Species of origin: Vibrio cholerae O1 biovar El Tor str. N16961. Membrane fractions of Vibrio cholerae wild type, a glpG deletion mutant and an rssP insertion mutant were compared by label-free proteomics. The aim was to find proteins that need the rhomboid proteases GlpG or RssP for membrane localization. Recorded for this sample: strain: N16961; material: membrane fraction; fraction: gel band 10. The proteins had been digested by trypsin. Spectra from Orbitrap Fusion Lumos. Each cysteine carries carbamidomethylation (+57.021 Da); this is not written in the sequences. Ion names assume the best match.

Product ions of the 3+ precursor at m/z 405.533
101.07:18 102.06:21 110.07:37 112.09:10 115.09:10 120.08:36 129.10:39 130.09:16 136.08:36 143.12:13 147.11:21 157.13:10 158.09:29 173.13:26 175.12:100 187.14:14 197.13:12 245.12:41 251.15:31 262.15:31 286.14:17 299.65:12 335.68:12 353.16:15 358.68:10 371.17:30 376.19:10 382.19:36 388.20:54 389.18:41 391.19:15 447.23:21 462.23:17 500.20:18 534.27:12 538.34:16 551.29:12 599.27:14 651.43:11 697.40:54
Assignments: 175.12 is y1 +R, 262.15 is y2 +S, 391.19 is y3 +E, 462.23 is y4 +A, 251.15 is b2 +LH, 382.19 is b3 +M, 158.09 is y1-NH3, 245.12 is y2-NH3, 102.06 is imm. E, 110.07 is imm. H, 112.09 is imm. R-NH3
Peptide call: LHMIEEAESR, 99%
Modifications: none
Molecular formula: C50H83N15O18S
Theoretical neutral mass: 1213.5761 Da
Share of listed intensity explained: 38%
Backbone bonds with an ion: 6 of 9
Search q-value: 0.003
Organism: Vibrio cholerae
Measured neutral mass: 1213.577 Da
Cleavage: one end was not made by the enzyme
Residues whose order the peaks leave open: L1-H2, I4-E6